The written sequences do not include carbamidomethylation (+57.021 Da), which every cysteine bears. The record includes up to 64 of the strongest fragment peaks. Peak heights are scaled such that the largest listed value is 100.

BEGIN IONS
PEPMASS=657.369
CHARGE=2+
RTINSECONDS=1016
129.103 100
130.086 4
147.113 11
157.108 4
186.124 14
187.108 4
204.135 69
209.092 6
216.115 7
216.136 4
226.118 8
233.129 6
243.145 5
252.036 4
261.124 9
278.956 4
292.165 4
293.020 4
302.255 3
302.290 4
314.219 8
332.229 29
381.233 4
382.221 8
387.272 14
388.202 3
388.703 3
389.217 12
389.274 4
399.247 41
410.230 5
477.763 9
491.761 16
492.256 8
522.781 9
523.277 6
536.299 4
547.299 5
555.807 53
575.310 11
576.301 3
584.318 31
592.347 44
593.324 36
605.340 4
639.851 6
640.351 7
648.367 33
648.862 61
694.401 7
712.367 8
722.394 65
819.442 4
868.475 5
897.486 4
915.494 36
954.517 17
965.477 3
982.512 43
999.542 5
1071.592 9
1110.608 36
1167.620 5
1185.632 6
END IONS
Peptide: NKRPPEPYKGK (98%)
PTMs: none; Chemical formula: C59H96N18O16; Theoretical neutral mass: 1312.7252 Da; Intensity explained: 82%; Backbone bonds with an ion: 7 of 10; From protein: Large ribosomal subunit protein uL6c (rpl6, D1J738); Residues: 150-160; Species: Ectocarpus siliculosus; Measured neutral mass: 1312.723 Da
Marked peaks: 129.103 y(1)-H2O; 130.086 y(1)-NH3; 147.113 y(1); 186.124 y(2)-H2O; 187.108 y(2)-NH3; 204.135 y(2); 226.118 b(2)-NH3; 233.129 int(PY-CO); 243.145 b(2); 261.124 int(PY); 292.165 int(YK); 314.219 y(3)-H2O; 332.229 y(3); 381.233 b(3)-H2O; 382.221 b(3)-NH3; 389.217 int(PYK); 399.247 b(3); 410.230 b(7)++; 491.761 b(8)++; 536.299 y(9)++; 547.299 b(9)-NH3++; 555.807 b(9)++; 584.318 b(10)++; 592.347 y(5); 648.367 parent-H2O++; 648.862 parent-NH3++; 694.401 a(6); 712.367 int(PPEPYK); 722.394 b(6); 819.442 b(7); 897.486 y(8)-H2O; 915.494 y(8); 954.517 a(8); 965.477 b(8)-NH3; 982.512 b(8); 1071.592 y(9); 1110.608 b(9); 1167.620 b(10)

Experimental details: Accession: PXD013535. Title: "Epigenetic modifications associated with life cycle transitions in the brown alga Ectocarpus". Organism: Ectocarpus siliculosus. Proteolytic enzyme: trypsin. MS/MS on Q Exactive HF-X, fragmentation by HCD.